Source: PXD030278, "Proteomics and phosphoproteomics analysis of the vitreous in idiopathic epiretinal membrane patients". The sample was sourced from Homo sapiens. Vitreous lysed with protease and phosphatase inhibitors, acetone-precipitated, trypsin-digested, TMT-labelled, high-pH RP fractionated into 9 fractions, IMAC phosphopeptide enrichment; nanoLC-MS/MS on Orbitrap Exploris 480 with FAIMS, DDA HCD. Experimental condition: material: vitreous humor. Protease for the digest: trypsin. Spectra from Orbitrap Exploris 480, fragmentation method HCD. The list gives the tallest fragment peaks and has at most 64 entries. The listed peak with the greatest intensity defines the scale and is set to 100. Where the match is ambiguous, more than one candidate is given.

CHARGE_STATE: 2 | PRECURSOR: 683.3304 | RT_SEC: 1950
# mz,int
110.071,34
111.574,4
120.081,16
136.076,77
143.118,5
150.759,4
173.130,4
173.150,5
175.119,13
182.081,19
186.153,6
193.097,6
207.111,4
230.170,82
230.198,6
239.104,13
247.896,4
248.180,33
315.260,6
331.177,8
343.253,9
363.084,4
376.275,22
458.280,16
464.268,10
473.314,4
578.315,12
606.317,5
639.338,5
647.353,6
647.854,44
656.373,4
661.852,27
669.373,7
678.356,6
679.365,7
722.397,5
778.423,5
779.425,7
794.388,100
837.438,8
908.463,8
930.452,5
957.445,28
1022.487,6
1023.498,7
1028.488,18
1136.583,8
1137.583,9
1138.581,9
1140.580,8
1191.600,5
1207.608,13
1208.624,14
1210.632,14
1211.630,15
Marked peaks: 182.08 -> y1 +Y | 239.10 -> y2 +G | 464.27 -> b2 +[TMT6plex]-FS | 578.32 -> b3 +N | 679.37 -> b4 +T | 794.39 -> b5 +D | 957.45 -> b6 +Y | 1028.49 -> b7 +A | 120.08 -> imm F | 136.08 -> imm Y | 230.17 -> intact tag
Call: [TMT6plex]-FSNTDYAVGY
Match confidence: 0.99
Also possible: -
PTMs: a TMT 6/10/11-plex tag on the N-terminus; Theoretical neutral mass: 1364.6451 Da; Mass error: +0.8 ppm; Backbone bonds with an ion: 8 of 9; From protein: Chitinase-3-like protein 1 (CHI3L1, P36222); Neutral mass: 1364.646 Da; Residues whose order the peaks leave open: F1-S2